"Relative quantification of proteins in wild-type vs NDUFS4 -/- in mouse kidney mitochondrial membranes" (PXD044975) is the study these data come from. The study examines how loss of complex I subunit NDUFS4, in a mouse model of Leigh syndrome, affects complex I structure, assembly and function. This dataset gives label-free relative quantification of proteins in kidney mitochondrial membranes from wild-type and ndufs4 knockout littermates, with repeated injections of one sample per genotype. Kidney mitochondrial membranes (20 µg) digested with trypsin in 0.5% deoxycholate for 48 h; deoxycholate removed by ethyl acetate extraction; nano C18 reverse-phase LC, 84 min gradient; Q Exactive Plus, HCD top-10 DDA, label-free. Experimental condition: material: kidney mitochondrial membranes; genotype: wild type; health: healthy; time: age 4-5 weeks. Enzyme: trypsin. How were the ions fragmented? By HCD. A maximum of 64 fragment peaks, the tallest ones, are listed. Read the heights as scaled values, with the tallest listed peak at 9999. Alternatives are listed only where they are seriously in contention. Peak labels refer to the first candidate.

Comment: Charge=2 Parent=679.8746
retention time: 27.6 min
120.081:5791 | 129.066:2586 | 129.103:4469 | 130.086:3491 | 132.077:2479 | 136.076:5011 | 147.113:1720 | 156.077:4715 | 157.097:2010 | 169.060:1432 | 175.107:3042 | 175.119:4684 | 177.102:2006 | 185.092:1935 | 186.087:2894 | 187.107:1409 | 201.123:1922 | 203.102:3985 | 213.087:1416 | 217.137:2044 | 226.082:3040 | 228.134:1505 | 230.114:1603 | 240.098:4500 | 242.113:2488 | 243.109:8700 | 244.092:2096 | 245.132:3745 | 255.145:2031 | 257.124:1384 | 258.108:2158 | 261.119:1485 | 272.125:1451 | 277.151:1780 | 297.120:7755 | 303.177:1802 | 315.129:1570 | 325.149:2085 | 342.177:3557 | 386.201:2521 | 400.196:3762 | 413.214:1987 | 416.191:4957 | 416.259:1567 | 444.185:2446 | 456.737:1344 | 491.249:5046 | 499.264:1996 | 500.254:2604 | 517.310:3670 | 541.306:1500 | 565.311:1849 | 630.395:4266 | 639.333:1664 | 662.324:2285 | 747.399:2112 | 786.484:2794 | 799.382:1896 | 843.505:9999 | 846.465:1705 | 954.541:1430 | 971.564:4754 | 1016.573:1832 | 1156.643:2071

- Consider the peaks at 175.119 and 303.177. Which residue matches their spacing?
  The interval measures 128.058 and matches glutamine (Q), residue mass 128.059.

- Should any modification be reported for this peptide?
  No, none.

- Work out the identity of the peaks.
  843.51 [y8+]; 243.11 [internal QGG]; 971.56 [y9+]; 175.12 [y1+]; 630.40 [y5+]; 203.10 [b2+]; 517.31 [y4+]; 342.18 [internal QGGV]; 175.11 [a2+]; 786.48 [y7+]; 242.11 [b3-H2O+]; 1156.64 [y11+]; 185.09 [b2-H2O+]; 303.18 [y2+]; 416.26 [y3+]; 541.31 [y10-H2O++]; 954.54 [y9-NH3+]

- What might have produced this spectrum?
  TTGQQGGVLTLQR, probability 99%

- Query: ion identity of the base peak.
  m/z 843.505 is y8+: the last 8 residues (GGVLTLQR), charge 1+.

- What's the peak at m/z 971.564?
  Ion: y9+. m/z: 971.564. Corresponds to the last 9 residues (QGGVLTLQR), charge 1+.